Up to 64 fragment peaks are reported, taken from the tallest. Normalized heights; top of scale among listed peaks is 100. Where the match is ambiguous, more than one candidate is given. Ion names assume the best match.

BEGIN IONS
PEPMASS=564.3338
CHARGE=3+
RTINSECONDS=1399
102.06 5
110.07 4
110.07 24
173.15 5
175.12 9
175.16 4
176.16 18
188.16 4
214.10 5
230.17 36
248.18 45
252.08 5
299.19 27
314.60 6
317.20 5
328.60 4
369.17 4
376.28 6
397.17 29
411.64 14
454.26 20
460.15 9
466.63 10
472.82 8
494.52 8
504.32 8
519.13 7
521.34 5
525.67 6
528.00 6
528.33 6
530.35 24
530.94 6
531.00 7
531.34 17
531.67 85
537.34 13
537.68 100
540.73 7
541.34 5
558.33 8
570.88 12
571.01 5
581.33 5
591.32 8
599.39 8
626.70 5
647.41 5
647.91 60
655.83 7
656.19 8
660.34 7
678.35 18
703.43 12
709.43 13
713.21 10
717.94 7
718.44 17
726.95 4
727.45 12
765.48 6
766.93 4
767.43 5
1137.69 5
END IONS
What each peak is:
| m/z | ion |
|---|---|
| 376.28 | y1 |
| 530.35 | y3 |
| 472.82 | y5++ |
| 570.88 | y7++ |
| 599.39 | y8++ |
| 647.91 | y9++ |
| 397.17 | b1 |
| 581.33 | b7++ |
| 369.17 | a1 |
| 531.67 | precursor-H3PO4+++ |
| 558.33 | precursor-H2O+++ |
| 765.48 | int. PGPVGK(tmt) |
| 230.17 | whole tag |
Top hit: (tmt)-S(ph)PGPVGK(tmt)PGK(tmt) (confident, 99%)
Elemental formula: C65[13C]12H131N15[15N]3O21P; Precursor mass error: +0.5 ppm; Share of listed intensity explained: 34%; Bonds covered: 6 of 9; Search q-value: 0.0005

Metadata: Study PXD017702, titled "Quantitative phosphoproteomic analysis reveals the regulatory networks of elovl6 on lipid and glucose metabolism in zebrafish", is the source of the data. Species sampled: Danio rerio. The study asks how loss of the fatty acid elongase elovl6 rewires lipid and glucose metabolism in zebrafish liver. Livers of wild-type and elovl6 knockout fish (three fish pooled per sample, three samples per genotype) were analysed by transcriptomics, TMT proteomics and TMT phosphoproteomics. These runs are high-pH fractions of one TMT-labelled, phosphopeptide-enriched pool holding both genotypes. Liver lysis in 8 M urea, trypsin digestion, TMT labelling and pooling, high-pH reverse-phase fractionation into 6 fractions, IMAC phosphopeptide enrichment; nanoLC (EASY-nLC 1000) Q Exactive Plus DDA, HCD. The sample: material: liver; extract: IMAC phosphopeptide enrichment; tmt mix: wild type and elovl6 knockout livers. Digested with trypsin. Instrument: Q Exactive Plus; fragmentation: HCD.